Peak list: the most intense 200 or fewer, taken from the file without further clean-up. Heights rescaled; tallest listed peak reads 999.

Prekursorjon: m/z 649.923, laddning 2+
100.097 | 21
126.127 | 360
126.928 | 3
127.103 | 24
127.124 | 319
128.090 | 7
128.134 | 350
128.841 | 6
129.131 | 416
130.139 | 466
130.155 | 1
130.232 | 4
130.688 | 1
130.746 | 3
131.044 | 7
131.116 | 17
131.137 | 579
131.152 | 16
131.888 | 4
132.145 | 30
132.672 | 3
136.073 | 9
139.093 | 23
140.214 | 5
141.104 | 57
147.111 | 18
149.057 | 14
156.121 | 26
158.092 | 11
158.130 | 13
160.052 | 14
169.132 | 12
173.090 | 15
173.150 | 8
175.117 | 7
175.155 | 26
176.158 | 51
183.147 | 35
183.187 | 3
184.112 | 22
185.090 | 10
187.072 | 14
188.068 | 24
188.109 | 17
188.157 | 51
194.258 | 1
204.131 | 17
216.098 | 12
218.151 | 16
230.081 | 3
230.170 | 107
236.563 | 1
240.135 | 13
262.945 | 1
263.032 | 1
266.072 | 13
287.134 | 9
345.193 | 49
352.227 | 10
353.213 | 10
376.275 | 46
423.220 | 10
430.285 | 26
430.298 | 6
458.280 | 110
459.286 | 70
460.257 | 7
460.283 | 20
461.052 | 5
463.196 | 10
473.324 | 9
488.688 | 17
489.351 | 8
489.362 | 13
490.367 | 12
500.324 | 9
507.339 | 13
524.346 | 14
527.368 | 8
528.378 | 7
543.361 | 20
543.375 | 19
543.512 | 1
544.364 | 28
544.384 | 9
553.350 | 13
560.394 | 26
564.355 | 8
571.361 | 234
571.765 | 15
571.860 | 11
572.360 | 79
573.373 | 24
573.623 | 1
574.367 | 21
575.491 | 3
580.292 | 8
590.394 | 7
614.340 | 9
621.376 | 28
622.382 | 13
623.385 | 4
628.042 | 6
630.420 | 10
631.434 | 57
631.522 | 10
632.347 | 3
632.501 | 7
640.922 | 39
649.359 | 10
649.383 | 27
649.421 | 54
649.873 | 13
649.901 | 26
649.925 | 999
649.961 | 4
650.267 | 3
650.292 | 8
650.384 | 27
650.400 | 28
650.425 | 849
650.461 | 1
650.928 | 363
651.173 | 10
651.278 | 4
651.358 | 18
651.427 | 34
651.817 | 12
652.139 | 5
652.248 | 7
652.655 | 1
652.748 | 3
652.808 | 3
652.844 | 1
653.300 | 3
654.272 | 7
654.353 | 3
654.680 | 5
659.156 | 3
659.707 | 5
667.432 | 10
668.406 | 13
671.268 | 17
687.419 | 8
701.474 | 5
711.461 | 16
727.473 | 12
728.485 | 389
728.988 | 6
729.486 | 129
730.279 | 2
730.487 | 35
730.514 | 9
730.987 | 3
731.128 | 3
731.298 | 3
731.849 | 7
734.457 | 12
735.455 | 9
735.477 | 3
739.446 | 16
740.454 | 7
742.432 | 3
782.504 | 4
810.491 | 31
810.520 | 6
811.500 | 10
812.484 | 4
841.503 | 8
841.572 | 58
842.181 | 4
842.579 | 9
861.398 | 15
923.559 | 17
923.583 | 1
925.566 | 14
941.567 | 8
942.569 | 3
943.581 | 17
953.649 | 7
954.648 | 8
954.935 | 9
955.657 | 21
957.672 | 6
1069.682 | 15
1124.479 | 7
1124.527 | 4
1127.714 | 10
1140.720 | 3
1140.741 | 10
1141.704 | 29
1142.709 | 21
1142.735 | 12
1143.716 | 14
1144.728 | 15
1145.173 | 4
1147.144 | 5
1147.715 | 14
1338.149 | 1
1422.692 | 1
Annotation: y(1) = 376.275 | y(2) = 489.362 | y(3) = 560.394 | y(4) = 631.434 | y(5) = 728.485 | y(6) = 841.572 | y(7) = 954.648 | b(1) = 345.193 | b(2) = 458.280 | b(3) = 571.361 | b(4) = 668.406 | b(5) = 739.446 | b(6) = 810.491 | b(7) = 923.559 | y(5)-NH3 = 711.461 | b(3)-H2O = 553.350 | a(2) = 430.285 | a(3) = 543.375 | parent-H2O^2+ = 640.922 | parent^2+ = 649.925 | int PAA = 240.135 | cleaved tag = 230.170 | reporter ion = 126.127 | reporter ion = 127.124 | reporter ion = 128.134 | reporter ion = 129.131 | reporter ion = 130.139 | reporter ion = 131.137 | reporter ion = 131.152 | b(2) M+1 = 459.286 | a(3) M+1 = 544.384 | b(3) M+1 = 572.360 | y(5) M+1 = 729.486 | y(5) M+2 = 730.487 | b(5) M+1 = 740.454 | b(6) M+1 = 811.500 | y(6) M+1 = 842.579
Peptide: (+229.16)-DLIPAALK(+229.16) (firm, 99%)
Molecular formula: C55[13C]8H109N11[15N]2O15
Calculated monoisotopic mass: 1297.8375 Da
Explained intensity: 63%
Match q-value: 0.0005
Protein match: NTP_transferase domain-containing protein (HaLaN_20927, A0A699ZYE8)
Position in protein: 60-67
Measured neutral mass: 1297.831 Da

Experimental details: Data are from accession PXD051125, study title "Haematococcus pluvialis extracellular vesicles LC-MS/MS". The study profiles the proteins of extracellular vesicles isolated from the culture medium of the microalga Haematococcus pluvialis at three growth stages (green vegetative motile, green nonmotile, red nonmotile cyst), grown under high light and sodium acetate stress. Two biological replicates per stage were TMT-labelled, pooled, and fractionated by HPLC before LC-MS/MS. EVs isolated from culture medium; proteins extracted with an exosome protein kit, reduced with DTT, alkylated with iodoacetamide, trypsin digested, C18 desalted, TMT labelled, HPLC fractionated, LC-MS/MS, MaxQuant. The peptides result from digestion with trypsin.